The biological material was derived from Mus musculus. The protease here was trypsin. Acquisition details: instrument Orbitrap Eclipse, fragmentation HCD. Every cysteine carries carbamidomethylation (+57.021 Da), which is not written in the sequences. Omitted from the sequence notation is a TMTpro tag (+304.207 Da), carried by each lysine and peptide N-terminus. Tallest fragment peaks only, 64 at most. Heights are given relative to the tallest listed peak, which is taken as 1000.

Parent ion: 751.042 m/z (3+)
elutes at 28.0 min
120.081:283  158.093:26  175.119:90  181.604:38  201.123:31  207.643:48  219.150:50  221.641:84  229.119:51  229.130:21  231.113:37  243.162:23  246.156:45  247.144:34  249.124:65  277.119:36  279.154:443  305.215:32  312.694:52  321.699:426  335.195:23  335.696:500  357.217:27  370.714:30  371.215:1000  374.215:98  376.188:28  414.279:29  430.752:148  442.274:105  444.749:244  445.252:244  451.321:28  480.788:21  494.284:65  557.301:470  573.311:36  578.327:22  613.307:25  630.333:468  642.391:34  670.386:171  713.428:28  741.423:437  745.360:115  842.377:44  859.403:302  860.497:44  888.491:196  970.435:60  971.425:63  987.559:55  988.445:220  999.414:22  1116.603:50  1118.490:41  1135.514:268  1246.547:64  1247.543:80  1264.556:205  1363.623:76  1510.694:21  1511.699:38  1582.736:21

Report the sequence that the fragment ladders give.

For precursor m/z 751.042 and charge 3+: neutral mass 2250.104 Da.

y ladder from the C-terminus, baseline water + proton = 19.018:
y1 175.119: +156.101 = R
y2 246.156: +71.037 = A
y(n) 374.215: +128.059 = a gap that could be Q, or A + G
y(n) 445.252: +71.037 = A
y(n) 573.311: +128.059 = Q
y(n) 630.333: +57.022 = G
y(n) 745.360: +115.027 = D
y(n) 859.403: +114.043 = N
y(n) 988.445: +129.042 = E
y(n) 1135.514: +147.069 = F
y(n) 1264.556: +129.042 = E
y(n) 1363.623: +99.067 = V
y(n) 1510.694: +147.071 = F
Gap between the last y ion and the whole peptide (MH+): 740.42 = an open gap

Stepping through the b ions from the N-terminus, beginning from a proton (1.007):
b1 442.274: +441.267 = H with the terminal +304.21
b2 557.301: +115.027 = D
b3 670.386: +113.085 = L/I
b4 741.423: +71.037 = A
b5 888.491: +147.068 = F
b6 987.559: +99.068 = V
b7 1116.603: +129.044 = E

Putting the steps together: HDLAFVEFENDGQA<128.059>AR. This is not a full sequence. I and L are not distinguished.

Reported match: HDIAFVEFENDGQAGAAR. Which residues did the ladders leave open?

128.059 = GA (calculated 128.059)
Peptide mass: 2250.099 Da (calculated).

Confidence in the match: secure, 99%
Fragment ions:
imm. F: 120.081
y(1)-NH3: 158.093
y(1): 175.119
internal-DI-CO: 201.123
internal-FV-CO: 219.150
b(1)++: 221.641
internal-DI: 229.119
y(2)-NH3: 229.130
y(2): 246.156
internal-FV: 247.144
internal-EF-CO: 249.124
internal-EF: 277.119
b(2)++: 279.154
intact tag: 305.215
b(3)++: 335.696
b(4)++: 371.215
y(4): 374.215
internal-FVE: 376.188
a(1): 414.279
b(1): 442.274
b(5)++: 444.749
y(5): 445.252
b(6)++: 494.284
b(2): 557.301
y(6): 573.311
y(7)-NH3: 613.307
y(7): 630.333
a(3): 642.391
b(3): 670.386
a(4): 713.428
b(4): 741.423
y(8): 745.360
y(9)-NH3: 842.377
y(9): 859.403
a(5): 860.497
b(5): 888.491
y(10)-H2O: 970.435
y(10)-NH3: 971.425
b(6): 987.559
y(10): 988.445
b(7): 1116.603
y(11)-NH3: 1118.490
y(11): 1135.514
y(12)-H2O: 1246.547
y(12)-H2O isotope: 1247.543
y(12): 1264.556
y(13): 1363.623
y(14): 1510.694
y(14) isotope: 1511.699